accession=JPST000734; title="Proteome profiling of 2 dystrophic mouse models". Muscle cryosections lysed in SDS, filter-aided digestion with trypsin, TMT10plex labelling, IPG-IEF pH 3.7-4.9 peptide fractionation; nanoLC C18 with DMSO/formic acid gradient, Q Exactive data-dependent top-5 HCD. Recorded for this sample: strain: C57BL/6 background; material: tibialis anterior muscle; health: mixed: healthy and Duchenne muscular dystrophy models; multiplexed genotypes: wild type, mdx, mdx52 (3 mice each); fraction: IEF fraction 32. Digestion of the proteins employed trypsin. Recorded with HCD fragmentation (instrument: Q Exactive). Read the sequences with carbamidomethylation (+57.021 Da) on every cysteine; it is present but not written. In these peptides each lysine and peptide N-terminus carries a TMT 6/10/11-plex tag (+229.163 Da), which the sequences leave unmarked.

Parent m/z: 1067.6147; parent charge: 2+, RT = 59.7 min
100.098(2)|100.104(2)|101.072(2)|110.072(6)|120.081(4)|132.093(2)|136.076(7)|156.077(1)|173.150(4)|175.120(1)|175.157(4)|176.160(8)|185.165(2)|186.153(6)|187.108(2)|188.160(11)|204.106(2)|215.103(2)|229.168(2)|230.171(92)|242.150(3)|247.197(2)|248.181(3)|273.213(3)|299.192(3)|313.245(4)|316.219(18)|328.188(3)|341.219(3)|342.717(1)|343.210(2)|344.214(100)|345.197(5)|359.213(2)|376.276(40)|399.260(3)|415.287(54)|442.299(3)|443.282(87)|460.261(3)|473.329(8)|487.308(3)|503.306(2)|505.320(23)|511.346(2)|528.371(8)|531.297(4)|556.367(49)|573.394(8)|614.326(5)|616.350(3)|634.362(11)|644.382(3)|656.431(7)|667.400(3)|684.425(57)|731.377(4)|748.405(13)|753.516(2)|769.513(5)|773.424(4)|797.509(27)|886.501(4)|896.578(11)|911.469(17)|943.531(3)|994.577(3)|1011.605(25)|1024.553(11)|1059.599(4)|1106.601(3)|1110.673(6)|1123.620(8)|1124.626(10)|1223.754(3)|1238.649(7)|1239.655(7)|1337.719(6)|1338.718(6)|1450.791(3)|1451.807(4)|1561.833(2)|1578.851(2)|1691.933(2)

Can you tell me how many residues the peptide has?
Number of residues: 14.

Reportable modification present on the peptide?
No modification to report.

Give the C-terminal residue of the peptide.
Lysine, written K.

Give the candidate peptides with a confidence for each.
NVIQLVDVLYNEEK (confidence 99%)

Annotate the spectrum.
344.21: b1, 230.17: whole tag, 443.28: b2, 684.43: b4, 415.29: a2, 556.37: b3, 376.28: y1, 797.51: b5, 1011.61: b7, 505.32: y2, 316.22: a1, 911.47: y5, 748.41: y4, 1024.55: y6, 896.58: b6, 634.36: y3, 1124.63: y7 isotope, 1123.62: y7, 528.37: a3, 1239.66: y8 isotope, 136.08: Imm-Y, 656.43: a4, 1238.65: y8, 1110.67: b8, 1338.72: y9 isotope, 1337.72: y9, 769.51: a5, 1451.81: y10 isotope, 731.38: y4-NH3, 242.15: internal IQ, 487.31: y2-H2O, 1450.79: y10, 616.35: y3-H2O, 328.19: internal LVD, 1223.75: b9, 1106.60: y7-NH3, 667.40: b4-NH3, 341.22: internal VIQ, 994.58: b7-NH3, 1578.85: y11, 187.11: internal VD-CO, 1561.83: y11-NH3, 215.10: internal VD, 101.07: Imm-Q, 1691.93: y12

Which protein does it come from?
Serine/threonine-protein kinase STK11 (Stk11, Q9WTK7), residues 109 to 122; it is shared, with other genes numbering 1.

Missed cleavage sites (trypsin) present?
None present.

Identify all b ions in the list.
b1, b2, b3, b4, b5, b6, b7, b8 and b9.